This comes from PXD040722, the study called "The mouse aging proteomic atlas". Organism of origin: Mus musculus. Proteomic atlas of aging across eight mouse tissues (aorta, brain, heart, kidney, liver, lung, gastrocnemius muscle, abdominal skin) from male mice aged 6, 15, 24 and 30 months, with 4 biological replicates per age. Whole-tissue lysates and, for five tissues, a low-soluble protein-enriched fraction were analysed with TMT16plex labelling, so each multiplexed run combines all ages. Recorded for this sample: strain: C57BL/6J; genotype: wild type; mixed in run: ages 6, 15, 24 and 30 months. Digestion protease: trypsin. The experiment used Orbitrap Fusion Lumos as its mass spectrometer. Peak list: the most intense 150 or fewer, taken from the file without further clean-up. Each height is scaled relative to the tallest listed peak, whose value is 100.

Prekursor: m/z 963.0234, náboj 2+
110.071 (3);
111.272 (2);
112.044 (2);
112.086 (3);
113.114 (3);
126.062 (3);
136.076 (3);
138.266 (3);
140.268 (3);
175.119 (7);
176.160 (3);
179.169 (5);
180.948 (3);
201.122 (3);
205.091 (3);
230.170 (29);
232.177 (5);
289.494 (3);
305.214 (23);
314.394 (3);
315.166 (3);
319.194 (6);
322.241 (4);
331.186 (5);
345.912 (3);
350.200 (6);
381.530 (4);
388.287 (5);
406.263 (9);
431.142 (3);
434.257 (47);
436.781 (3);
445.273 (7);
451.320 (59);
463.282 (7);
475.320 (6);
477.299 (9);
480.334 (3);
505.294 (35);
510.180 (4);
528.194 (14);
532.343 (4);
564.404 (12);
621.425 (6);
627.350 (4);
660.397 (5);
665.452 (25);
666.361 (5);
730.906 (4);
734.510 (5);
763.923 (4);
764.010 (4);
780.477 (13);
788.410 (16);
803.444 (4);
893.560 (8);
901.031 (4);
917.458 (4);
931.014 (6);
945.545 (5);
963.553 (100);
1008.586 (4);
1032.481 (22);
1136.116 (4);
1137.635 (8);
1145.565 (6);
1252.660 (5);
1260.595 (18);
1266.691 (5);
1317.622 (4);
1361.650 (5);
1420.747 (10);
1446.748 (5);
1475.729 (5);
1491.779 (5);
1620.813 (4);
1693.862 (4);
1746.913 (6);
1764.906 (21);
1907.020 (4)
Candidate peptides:
- [TMTpro]-EAPADEDIDTLK[TMTpro]: 99%
Mods: a TMTpro tag on the N-terminus and a TMTpro tag on K12
Monoisotopic mass: 1924.0286 Da
Bond coverage: 10 of 11
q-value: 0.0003
Source protein: Ankycorbin (Rai14, Q9EP71)
Labelled peaks: 305.214: whole tag, 406.263: a1, 431.142: int ADED, 434.257: b1, 451.320: y1, 477.299: a2, 505.294: b2, 528.194: int PADED, 564.404: y2, 665.452: y3, 780.477: y4, 788.410: b5, 893.560: y5, 917.458: b6, 1008.586: y6, 1032.481: b7, 1137.635: y7, 1145.565: b8, 1252.660: y8, 1260.595: b9, 1361.650: b10, 1420.747: y10, 1491.779: y11